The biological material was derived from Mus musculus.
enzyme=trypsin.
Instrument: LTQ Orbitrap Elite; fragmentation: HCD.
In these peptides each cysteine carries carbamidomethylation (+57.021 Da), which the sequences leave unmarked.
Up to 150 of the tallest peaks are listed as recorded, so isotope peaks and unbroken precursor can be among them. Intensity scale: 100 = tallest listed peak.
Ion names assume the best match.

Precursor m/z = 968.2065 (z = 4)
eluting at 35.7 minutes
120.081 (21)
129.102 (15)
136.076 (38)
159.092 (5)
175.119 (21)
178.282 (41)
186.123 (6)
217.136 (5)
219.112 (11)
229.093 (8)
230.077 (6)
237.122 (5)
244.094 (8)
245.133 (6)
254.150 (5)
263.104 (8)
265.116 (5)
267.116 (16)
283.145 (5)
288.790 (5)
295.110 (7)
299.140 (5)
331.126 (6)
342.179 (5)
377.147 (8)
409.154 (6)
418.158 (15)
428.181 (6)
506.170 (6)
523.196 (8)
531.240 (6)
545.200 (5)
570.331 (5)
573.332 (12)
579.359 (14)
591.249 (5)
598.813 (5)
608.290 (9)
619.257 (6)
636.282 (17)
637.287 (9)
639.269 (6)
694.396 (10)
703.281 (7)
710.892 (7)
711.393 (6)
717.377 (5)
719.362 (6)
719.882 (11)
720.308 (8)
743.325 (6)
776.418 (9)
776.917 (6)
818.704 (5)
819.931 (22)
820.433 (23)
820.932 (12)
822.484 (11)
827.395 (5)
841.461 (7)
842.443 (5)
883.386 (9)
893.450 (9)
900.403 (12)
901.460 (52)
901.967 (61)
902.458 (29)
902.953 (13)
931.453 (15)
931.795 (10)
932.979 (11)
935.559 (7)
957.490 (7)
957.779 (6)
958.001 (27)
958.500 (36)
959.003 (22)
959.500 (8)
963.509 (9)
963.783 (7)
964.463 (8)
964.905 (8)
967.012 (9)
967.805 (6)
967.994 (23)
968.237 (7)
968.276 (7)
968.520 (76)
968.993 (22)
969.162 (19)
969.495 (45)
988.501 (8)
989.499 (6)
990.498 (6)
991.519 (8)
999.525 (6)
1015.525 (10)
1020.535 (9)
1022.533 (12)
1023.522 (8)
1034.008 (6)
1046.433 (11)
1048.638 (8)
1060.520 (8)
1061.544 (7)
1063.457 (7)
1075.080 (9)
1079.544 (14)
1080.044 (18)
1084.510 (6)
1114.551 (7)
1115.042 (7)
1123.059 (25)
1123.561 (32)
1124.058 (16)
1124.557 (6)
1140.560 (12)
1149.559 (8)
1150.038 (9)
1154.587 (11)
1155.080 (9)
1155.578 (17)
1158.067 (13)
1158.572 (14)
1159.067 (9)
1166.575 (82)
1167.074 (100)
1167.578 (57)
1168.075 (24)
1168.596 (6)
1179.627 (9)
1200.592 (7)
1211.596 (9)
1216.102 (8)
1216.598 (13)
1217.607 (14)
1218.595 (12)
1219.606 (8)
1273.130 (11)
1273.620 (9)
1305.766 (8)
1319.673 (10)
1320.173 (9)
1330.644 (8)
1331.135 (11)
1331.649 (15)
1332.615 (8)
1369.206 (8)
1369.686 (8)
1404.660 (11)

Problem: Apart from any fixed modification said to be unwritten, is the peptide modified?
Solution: No, none.

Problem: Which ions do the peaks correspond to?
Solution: F immonium = 120.081; Y immonium = 136.076; y1 = 175.119; int. NN = 229.093; int. DN = 230.077; int. TY-CO = 237.122; int. NE = 244.094; int. FD = 263.104; int. TY = 265.116; a2 = 267.116; b2 = 295.110; int. SNE = 331.126; int. NNI = 342.179; int. FDN = 377.147; b3 = 409.154; int. SSNE = 418.158; int. TYY = 428.181; b4-NH3 = 506.170; b4 = 523.196; y4 = 579.359; b5-NH3 = 619.257; b5 = 636.282; b5 iso1 = 637.287; y5 = 694.396; y11²⁺ = 710.892; y11²⁺ iso1 = 711.393; b6-NH3 = 720.308; y12²⁺ = 776.418; y12²⁺ iso1 = 776.917; y13²⁺ = 819.931; y13²⁺ iso1 = 820.433; y13²⁺ iso2 = 820.932; y6 = 822.484; b7 = 900.403; y14²⁺ = 901.460; y14²⁺ iso1 = 901.967; y7 = 935.559; y15²⁺ = 958.001; y15²⁺ iso1 = 958.500; y15²⁺ iso2 = 959.003; y15²⁺ iso3 = 959.500; y16²⁺ = 1022.533; b8-NH3 = 1046.433; y8 = 1048.638; b8 = 1063.457; y17²⁺ = 1079.544; y17²⁺ iso1 = 1080.044; y18-NH3²⁺ = 1114.551; y18²⁺ = 1123.059; y18²⁺ iso1 = 1123.561; y18²⁺ iso2 = 1124.058; y18²⁺ iso3 = 1124.557; y19-NH3²⁺ = 1158.067; y19-NH3²⁺ iso1 = 1158.572; y19-NH3²⁺ iso2 = 1159.067; y19²⁺ = 1166.575; y19²⁺ iso1 = 1167.074; y19²⁺ iso2 = 1167.578; y19²⁺ iso3 = 1168.075; y20²⁺ = 1216.102; y20²⁺ iso1 = 1216.598; y21²⁺ = 1273.130; y10 = 1305.766; y22²⁺ = 1330.644; y22²⁺ iso1 = 1331.135

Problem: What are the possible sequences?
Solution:
- YMNNITYYFDNVSSNEIYSMDQELLKDYIKR	secure